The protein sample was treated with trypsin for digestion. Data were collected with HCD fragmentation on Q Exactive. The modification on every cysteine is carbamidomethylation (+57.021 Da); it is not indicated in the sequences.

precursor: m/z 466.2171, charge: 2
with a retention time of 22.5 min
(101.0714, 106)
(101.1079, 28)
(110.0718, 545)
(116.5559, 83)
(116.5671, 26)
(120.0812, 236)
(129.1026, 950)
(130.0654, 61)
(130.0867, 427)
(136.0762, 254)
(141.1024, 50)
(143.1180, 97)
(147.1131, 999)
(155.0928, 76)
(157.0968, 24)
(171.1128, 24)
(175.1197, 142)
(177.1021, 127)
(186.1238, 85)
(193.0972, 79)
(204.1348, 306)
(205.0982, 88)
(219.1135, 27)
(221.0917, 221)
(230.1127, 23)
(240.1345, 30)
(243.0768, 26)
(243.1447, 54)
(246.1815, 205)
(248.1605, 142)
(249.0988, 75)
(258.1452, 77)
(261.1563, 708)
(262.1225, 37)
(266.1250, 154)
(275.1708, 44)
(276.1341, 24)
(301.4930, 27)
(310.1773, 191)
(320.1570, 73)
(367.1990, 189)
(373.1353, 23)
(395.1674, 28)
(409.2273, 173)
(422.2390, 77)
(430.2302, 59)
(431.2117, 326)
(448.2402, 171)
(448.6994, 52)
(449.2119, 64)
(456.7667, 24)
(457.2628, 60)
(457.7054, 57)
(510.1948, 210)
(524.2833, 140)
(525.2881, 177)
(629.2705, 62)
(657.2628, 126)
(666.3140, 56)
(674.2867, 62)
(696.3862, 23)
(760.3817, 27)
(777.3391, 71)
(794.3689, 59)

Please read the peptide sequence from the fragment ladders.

Precursor m/z 466.2171 at 2+ works out to 930.420 Da neutral mass.

From the C-terminus, the y series, with water plus one proton (19.018) as its origin:
y1 147.1131: +128.0953 = K
y2 275.1708: +128.0577 = Q
y3 422.2390: +147.0682 = F
y5 666.3140: +244.0750 = possibly D + E, or M(+15.99) + P
y6 794.3689: +128.0549 = Q
From: last y ion; to: whole peptide (MH+); difference: 137.06 = H

Reading the b ions from the N-terminus, with a proton (1.007) as the start:
b2 266.1250: +265.1177 = possibly H + Q
b3 395.1674: +129.0424 = E
b4 510.1948: +115.0274 = D
b5 657.2628: +147.0680 = F
Taking water and the last b ion from MH+ leaves 256.15 = possibly K + Q

The assignment is HQEDFQK, and calculation gives its mass as 930.420 Da.

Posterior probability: 0.99
Labelled peaks: 147.1131 -> y1, 275.1708 -> y2, 422.2390 -> y3, 666.3140 -> y5, 794.3689 -> y6, 266.1250 -> b2, 395.1674 -> b3, 510.1948 -> b4, 657.2628 -> b5, 129.1026 -> y1-H2O, 130.0867 -> y1-NH3, 258.1452 -> y2-NH3, 777.3391 -> y6-NH3, 249.0988 -> b2-NH3, 629.2705 -> a5, 457.7054 -> p-NH3++, 373.1353 -> internal-QED, 101.0714 -> imm. Q, 101.1079 -> imm. K, 110.0718 -> imm. H, 120.0812 -> imm. F